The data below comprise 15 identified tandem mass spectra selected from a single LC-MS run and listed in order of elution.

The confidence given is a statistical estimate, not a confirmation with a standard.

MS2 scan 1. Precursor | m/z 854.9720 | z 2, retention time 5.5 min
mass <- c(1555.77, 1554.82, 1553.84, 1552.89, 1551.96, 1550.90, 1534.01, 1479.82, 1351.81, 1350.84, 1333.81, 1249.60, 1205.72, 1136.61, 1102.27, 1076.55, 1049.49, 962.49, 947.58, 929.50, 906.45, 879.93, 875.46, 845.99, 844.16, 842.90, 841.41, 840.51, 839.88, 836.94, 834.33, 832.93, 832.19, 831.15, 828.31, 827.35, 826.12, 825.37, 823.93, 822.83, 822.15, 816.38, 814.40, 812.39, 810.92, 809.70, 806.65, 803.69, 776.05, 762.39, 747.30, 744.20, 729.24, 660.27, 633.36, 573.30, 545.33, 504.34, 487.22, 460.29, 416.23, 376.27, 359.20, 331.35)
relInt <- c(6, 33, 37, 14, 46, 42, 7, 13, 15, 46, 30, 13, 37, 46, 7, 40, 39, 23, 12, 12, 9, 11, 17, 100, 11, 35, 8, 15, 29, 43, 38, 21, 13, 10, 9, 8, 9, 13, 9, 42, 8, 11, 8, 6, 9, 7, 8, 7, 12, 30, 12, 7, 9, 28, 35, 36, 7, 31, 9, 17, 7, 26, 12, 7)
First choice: [+229.1629]-ETLSSSLEEQK[+229.1629] - 0.99
Labelled peaks:
331.35 → a1
359.20 → b1
376.27 → y1
460.29 → b2
487.22 → y2-NH3
504.34 → y2
545.33 → a3
573.30 → b3
633.36 → y3
660.27 → b4
747.30 → b5
762.39 → y4
816.38 → b6-H2O
834.33 → b6
845.99 → prec-H2O++
875.46 → y5
929.50 → b7-H2O
947.58 → b7
962.49 → y6
1049.49 → y7
1076.55 → b8
1136.61 → y8
1205.72 → b9
1249.60 → y9
1350.84 → y10
1351.81 → y10 M+1

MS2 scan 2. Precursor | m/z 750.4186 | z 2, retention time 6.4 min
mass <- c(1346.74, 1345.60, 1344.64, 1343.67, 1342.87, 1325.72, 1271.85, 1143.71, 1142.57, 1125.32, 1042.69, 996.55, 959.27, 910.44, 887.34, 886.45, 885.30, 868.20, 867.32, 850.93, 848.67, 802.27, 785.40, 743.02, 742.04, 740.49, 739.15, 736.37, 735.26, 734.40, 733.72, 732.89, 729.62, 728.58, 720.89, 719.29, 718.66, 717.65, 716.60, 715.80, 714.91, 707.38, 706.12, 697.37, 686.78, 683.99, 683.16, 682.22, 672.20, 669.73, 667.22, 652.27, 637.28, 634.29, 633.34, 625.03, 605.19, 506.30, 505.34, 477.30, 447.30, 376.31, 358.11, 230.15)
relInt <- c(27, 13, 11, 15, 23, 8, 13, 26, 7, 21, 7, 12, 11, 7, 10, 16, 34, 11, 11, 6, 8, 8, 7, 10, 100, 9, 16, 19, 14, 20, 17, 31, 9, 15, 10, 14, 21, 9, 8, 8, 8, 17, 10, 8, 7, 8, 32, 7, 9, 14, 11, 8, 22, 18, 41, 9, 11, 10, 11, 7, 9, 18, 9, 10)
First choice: [+229.1629]-QFQSQFEK[+229.1629] - 0.98
Labelled peaks:
358.11 → b1
376.31 → y1
477.30 → a2
505.34 → y2 or b2
605.19 → a3
633.34 → b3
634.29 → b3 M+1
652.27 → y3
848.67 → b5
867.32 → y5
1142.57 → y7

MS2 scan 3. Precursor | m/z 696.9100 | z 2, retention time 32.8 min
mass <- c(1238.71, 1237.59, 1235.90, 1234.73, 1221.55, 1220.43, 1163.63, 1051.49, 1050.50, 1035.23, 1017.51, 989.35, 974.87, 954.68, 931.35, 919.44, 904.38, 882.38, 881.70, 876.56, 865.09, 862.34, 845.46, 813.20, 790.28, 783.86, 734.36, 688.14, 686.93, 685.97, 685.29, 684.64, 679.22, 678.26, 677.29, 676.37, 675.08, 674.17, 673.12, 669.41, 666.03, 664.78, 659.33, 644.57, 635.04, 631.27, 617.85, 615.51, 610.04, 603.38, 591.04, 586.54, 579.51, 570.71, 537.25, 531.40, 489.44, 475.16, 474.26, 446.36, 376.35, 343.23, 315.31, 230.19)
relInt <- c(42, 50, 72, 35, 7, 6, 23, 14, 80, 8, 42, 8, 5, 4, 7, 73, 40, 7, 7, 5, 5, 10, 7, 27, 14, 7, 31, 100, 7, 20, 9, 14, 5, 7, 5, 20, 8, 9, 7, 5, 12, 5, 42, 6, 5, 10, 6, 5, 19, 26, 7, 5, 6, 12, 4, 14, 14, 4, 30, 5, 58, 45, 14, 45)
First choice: [+229.1629]-LMGQMNIK[+229.1629] - 0.99
Labelled peaks:
315.31 → a1
343.23 → b1
376.35 → y1
446.36 → a2
474.26 → b2
475.16 → b2 M+1
489.44 → y2
531.40 → b3
603.38 → y3
659.33 → b4
688.14 → prec-H2O++
734.36 → y4
790.28 → b5
845.46 → y5-NH3
862.34 → y5
904.38 → b6
919.44 → y6
1017.51 → b7
1050.50 → y7
1051.49 → y7 M+1

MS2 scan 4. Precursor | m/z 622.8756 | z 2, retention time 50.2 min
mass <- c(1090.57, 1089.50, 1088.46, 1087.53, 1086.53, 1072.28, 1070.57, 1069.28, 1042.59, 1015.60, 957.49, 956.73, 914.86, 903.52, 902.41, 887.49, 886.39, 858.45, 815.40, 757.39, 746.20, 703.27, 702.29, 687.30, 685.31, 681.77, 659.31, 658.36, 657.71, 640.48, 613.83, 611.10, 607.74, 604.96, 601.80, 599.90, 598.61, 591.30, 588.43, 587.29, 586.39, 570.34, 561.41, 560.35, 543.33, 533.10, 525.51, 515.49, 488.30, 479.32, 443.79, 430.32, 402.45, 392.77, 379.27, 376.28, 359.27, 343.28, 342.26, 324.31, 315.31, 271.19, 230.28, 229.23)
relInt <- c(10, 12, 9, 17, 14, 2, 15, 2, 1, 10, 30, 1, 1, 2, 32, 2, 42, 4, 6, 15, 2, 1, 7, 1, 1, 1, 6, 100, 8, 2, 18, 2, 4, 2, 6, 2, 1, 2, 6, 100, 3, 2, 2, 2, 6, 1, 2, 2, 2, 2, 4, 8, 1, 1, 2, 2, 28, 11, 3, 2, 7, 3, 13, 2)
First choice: [+229.1629]-LSLDVEALR - 0.99
Labelled peaks:
271.19 → y2-NH3
315.31 → a1
342.26 → y3-NH3
343.28 → b1
359.27 → y3
430.32 → b2
488.30 → y4
543.33 → b3
587.29 → y5
588.43 → y5 M+1
613.83 → prec-H2O++
658.36 → b4
659.31 → b4 M+1
702.29 → y6
703.27 → y6 M+1
757.39 → b5
815.40 → y7
858.45 → a6
886.39 → b6
887.49 → b6 M+1
902.41 → y8
903.52 → y8 M+1
957.49 → b7
1070.57 → b8

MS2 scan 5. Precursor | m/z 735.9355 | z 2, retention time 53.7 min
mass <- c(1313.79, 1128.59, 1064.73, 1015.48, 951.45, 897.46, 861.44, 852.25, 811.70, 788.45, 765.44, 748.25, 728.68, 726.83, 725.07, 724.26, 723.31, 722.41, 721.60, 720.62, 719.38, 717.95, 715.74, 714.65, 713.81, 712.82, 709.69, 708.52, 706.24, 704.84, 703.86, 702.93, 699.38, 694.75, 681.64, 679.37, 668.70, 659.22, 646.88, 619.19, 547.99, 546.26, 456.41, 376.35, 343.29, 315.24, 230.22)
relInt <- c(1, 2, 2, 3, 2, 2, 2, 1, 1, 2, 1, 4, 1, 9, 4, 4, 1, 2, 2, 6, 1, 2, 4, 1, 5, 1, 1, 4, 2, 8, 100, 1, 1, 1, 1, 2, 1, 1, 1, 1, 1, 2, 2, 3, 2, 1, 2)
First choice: [+229.1629]-ILYELSM[+15.9949]K[+229.1629] - 0.90
Labelled peaks:
343.29 → b1
376.35 → y1
456.41 → b2
720.62 → a4
726.83 → prec-H2O++
748.25 → b4
1015.48 → y6

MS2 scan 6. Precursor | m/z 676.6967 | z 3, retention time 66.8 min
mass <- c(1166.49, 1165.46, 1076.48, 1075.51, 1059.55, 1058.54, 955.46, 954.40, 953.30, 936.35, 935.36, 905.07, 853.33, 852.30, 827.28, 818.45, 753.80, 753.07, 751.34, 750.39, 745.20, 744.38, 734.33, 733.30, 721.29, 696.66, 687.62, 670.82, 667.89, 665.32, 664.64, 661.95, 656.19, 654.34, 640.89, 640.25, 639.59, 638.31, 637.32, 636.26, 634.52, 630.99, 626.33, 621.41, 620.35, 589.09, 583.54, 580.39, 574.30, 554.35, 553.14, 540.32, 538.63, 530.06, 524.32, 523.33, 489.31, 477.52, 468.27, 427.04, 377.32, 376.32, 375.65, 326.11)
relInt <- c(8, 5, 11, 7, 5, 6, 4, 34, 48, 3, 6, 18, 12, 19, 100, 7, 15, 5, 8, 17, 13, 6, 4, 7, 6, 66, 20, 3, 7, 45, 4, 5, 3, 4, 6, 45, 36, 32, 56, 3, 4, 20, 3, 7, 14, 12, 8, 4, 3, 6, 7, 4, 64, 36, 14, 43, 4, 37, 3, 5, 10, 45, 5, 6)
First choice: [+229.1629]-STESSMTPDLLNFK[+229.1629] - 0.99
Labelled peaks:
375.65 → y4++
376.32 → y1
377.32 → y1 M+1
477.52 → b7++
523.33 → y2
524.32 → y2 M+1
538.63 → y7++
583.54 → b9++
589.09 → y8++
620.35 → y3-NH3
630.99 → b10-H2O++
637.32 → y3
640.25 → b10++
654.34 → y9++
696.66 → b11++
721.29 → b5
744.38 → b12-H2O++
750.39 → y4
751.34 → y4 M+1
753.80 → b12++
827.28 → b13++
852.30 → b6
853.33 → b6 M+1
935.36 → b7-H2O
936.35 → b7-H2O M+1
953.30 → b7
954.40 → b7 M+1
1058.54 → y7-NH3
1075.51 → y7
1165.46 → b9

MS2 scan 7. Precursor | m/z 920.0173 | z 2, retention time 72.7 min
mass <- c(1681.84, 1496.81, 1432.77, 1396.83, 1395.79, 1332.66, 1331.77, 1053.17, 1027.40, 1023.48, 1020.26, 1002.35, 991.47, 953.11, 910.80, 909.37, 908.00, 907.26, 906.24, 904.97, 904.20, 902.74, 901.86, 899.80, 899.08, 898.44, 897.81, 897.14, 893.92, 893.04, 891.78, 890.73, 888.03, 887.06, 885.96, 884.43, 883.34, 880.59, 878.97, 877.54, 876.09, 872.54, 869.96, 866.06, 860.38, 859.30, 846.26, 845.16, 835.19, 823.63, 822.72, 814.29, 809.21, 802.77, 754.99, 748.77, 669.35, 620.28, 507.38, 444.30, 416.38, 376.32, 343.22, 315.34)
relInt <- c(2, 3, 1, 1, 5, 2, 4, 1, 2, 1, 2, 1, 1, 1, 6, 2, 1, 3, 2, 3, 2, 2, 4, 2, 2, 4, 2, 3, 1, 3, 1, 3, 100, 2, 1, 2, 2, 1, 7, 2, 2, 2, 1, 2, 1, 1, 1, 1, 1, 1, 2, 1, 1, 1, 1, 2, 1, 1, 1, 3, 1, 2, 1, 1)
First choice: [+229.1629]-LTPQM[+15.9949]FQQLMK[+229.1629] - 0.90
Labelled peaks:
376.32 → y1
444.30 → b2
507.38 → y2
1395.79 → y9
1396.83 → y9 M+1
1496.81 → y10

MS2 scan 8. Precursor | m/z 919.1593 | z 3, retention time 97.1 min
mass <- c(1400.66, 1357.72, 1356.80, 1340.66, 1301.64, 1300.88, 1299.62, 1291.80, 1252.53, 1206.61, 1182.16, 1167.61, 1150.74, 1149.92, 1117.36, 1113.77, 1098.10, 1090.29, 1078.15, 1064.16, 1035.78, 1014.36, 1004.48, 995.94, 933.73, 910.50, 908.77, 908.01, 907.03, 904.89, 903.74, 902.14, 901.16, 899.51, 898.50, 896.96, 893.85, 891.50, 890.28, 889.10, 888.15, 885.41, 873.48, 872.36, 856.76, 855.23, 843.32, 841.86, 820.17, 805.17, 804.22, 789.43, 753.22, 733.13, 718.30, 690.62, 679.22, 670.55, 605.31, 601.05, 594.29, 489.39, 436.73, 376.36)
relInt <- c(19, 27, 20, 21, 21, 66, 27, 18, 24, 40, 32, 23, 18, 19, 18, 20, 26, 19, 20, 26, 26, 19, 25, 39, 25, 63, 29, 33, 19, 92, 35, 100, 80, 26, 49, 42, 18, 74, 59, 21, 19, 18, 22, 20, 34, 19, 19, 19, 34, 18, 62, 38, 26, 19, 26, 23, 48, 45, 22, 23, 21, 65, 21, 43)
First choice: [+229.1629]-DLFIATYQAFPPMPNPPRPPTR - 0.90
Labelled peaks:
605.31 → b3
679.22 → y12++
718.30 → b4
789.43 → b5
804.22 → y21+++
820.17 → y7
872.36 → b6-H2O
890.28 → b6
933.73 → y16++
1014.36 → y9-NH3
1149.92 → y20++
1206.61 → y21++
1252.53 → b9

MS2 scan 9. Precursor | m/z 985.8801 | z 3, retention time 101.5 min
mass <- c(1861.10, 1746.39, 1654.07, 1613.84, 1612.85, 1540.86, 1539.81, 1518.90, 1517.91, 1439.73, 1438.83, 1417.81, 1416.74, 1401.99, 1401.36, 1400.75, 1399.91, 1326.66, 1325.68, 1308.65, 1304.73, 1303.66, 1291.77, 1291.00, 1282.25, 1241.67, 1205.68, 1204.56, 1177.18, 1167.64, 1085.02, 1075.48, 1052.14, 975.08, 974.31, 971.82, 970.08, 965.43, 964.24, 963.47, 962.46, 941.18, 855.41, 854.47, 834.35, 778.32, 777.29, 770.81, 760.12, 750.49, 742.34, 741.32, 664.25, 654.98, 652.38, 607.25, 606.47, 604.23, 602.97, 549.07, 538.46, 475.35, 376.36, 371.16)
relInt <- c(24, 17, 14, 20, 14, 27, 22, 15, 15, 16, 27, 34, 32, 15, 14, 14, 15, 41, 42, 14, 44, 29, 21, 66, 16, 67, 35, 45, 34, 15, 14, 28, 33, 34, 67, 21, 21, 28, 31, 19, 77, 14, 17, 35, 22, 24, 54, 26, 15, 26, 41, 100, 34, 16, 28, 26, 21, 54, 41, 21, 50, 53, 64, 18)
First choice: [+229.1629]-TFEGLGQLEVLTLNDNQIHEVK[+229.1629] - 0.99
Labelled peaks:
371.16 → y4++
376.36 → y1
475.35 → y2
602.97 → b9++
604.23 → y3
606.47 → y8++
607.25 → b3
652.38 → b10++
664.25 → b4
741.32 → y4
742.34 → y4 M+1
750.49 → b12-H2O++
770.81 → y11++
777.29 → b5
778.32 → b5 M+1
834.35 → b6
854.47 → y5
855.41 → y5 M+1
941.18 → y14++
962.46 → b7
963.47 → b7 M+1
1075.48 → b8
1167.64 → b19-H2O++
1204.56 → b9
1205.68 → b9 M+1
1291.00 → b21++
1303.66 → b10
1308.65 → y9-NH3
1325.68 → y9
1326.66 → y9 M+1
1416.74 → b11
1417.81 → b11 M+1
1438.83 → y10
1439.73 → y10 M+1
1517.91 → b12
1518.90 → b12 M+1
1539.81 → y11
1612.85 → b13-H2O
1613.84 → b13-NH3

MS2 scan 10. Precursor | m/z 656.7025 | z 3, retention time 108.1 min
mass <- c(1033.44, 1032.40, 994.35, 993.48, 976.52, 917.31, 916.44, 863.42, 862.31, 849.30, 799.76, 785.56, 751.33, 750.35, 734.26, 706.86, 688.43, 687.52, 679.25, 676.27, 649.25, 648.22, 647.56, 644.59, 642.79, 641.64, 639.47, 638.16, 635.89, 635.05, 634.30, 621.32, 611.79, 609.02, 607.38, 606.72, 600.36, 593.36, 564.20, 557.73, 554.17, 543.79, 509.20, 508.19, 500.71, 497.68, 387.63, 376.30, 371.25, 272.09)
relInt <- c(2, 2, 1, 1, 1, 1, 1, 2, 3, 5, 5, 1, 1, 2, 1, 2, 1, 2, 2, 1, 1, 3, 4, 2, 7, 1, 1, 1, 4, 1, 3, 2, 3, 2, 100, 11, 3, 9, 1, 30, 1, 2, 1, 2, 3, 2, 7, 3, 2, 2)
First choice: [+229.1629]-LSFVGELGWELHVPR - 0.90
Labelled peaks:
508.19 → y4
509.20 → y4 M+1
621.32 → y5
750.35 → y6
751.33 → y6 M+1
862.31 → b6
863.42 → b6 M+1
993.48 → y8

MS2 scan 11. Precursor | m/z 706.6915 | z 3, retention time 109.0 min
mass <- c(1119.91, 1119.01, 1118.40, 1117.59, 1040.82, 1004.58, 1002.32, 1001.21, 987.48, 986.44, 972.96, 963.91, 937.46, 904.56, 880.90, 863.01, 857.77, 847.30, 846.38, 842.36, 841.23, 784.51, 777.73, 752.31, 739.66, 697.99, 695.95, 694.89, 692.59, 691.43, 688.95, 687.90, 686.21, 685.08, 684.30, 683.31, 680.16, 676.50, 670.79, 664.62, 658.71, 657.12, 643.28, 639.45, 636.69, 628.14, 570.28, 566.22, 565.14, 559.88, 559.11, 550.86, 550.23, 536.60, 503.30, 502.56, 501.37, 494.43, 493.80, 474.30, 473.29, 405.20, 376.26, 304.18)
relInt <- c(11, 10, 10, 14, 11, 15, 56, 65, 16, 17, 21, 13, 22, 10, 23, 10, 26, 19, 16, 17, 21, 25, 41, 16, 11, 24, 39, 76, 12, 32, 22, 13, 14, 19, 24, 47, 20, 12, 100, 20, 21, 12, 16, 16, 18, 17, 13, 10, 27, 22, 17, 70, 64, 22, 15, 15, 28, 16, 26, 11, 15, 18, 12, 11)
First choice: [+229.1629]-INLIYGTIC[+57.0215]EFC[+57.0215]TER - 0.99
Labelled peaks:
304.18 → y2
405.20 → y3
501.37 → y7++
550.23 → b8-H2O++
565.14 → y4
566.22 → y4 M+1
570.28 → b3
636.69 → y10++
639.45 → b9++
683.31 → b4
684.30 → b4 M+1
694.89 → b10-H2O++
777.73 → b11++
841.23 → y6
846.38 → b5
1001.21 → y7
1004.58 → b7
1117.59 → b8
1118.40 → b8 M+1

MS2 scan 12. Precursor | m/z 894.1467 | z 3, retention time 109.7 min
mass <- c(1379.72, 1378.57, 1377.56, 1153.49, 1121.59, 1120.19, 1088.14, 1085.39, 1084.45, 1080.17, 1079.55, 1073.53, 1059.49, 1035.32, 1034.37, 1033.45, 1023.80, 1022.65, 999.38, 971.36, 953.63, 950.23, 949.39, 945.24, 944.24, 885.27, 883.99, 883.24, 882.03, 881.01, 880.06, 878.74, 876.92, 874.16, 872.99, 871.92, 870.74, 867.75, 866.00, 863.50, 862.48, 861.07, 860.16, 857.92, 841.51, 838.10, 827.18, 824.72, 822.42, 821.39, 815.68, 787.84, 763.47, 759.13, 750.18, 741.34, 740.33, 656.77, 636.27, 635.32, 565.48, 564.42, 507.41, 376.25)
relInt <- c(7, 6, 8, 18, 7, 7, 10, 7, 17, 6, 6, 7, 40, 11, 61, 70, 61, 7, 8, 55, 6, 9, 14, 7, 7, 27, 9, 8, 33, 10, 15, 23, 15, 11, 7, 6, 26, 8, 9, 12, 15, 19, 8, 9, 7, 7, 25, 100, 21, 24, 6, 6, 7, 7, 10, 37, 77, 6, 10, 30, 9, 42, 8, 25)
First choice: [+229.1629]-FSLYPPVPGQESSLQWAGMK[+229.1629] - 0.90
Labelled peaks:
376.25 → y1
564.42 → y3
565.48 → y3 M+1
635.32 → y4
636.27 → y4 M+1
740.33 → b4
741.34 → b4 M+1
821.39 → y5
824.72 → y13++
874.16 → y14++
949.39 → y6
950.23 → y6 M+1
971.36 → y16++
1023.80 → b16++
1033.45 → b7
1059.49 → b17++
1153.49 → b19++

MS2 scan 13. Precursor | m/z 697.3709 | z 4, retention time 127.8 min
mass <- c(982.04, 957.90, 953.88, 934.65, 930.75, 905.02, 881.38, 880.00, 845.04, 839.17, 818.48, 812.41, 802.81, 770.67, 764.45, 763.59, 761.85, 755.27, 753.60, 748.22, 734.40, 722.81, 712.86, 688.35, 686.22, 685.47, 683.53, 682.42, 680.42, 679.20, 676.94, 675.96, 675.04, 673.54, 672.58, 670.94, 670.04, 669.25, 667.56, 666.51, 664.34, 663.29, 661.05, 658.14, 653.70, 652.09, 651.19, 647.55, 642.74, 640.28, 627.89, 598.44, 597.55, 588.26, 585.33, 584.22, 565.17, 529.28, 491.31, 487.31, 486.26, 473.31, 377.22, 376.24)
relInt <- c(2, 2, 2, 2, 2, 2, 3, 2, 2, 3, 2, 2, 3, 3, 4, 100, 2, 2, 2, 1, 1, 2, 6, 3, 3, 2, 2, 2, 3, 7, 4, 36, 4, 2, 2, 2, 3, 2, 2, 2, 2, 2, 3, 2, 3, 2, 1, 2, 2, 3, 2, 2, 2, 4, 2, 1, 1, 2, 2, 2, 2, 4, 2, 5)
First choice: [+229.1629]-IPEALAGPPNDFGLFLSDDDPK[+229.1629] - 0.90
Labelled peaks:
376.24 → y1
473.31 → y2
588.26 → y3
640.28 → b4
881.38 → b7
905.02 → y14++
982.04 → y16++

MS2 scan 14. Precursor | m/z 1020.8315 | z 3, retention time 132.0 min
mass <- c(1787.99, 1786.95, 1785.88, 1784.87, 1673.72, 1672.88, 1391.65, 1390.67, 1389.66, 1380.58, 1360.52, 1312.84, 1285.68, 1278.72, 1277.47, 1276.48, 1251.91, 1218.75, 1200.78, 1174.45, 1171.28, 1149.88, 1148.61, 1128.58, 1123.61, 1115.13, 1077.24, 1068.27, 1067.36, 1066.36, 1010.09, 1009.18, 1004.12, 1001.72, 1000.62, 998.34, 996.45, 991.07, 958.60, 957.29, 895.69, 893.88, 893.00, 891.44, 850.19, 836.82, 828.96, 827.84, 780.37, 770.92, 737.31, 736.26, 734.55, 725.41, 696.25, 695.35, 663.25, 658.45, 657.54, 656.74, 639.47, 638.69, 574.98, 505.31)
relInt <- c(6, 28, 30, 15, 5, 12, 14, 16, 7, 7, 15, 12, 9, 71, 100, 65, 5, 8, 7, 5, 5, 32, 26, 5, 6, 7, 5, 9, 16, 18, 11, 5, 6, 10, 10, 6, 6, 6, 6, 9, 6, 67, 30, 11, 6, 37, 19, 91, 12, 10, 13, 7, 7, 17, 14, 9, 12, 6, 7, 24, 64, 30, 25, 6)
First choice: [+229.1629]-QLGESFSGIYC[+57.0215]SLLPLGC[+57.0215]WSADSQR - 0.90
Labelled peaks:
574.98 → b9++
638.69 → y11++
663.25 → y6
695.35 → y12++
770.92 → b12-H2O++
780.37 → b12++
836.82 → b13++
891.44 → b6
893.00 → b14++
957.29 → y16++
1009.18 → y8
1066.36 → y9
1148.61 → b9
1276.48 → y11
1389.66 → y12
1784.87 → b14

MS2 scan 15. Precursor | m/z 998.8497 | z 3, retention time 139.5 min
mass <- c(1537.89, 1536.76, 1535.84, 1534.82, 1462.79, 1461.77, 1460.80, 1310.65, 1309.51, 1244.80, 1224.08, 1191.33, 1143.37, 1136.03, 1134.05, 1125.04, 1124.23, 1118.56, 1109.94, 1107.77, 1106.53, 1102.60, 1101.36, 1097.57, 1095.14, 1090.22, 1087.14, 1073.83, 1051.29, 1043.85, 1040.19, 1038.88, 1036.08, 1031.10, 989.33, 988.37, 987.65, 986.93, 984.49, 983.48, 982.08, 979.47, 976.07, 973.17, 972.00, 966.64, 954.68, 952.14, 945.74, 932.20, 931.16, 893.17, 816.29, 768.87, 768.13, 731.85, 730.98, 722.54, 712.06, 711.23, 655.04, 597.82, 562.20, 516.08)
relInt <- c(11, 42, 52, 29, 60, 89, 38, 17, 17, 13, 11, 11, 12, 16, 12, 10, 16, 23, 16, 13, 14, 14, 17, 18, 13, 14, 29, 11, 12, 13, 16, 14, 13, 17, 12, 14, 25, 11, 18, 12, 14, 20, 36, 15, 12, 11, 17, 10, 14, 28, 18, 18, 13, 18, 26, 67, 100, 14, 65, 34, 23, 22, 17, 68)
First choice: [+229.1629]-DVQMLDVYDLIPFDNPDGGVWK[+229.1629] - 0.90
Labelled peaks:
516.08 → b7++
562.20 → y2
730.98 → y11++
768.13 → b11++
816.29 → b5 or b12++
983.48 → y15++
987.65 → y7
1090.22 → y17++
1460.80 → y11
1534.82 → b11

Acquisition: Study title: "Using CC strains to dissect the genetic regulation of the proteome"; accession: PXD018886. Sample organism: Mus musculus. Recorded for this sample: material: liver; strain: Collaborative Cross inbred strains (mixed); mixed: 10 Collaborative Cross mice of both sexes plus pooled reference channel. Protein cleavage by trypsin. Instrument and fragmentation method: Orbitrap Fusion Lumos, CID. Low-resolution MS/MS; allow 0.5 m/z on fragment masses.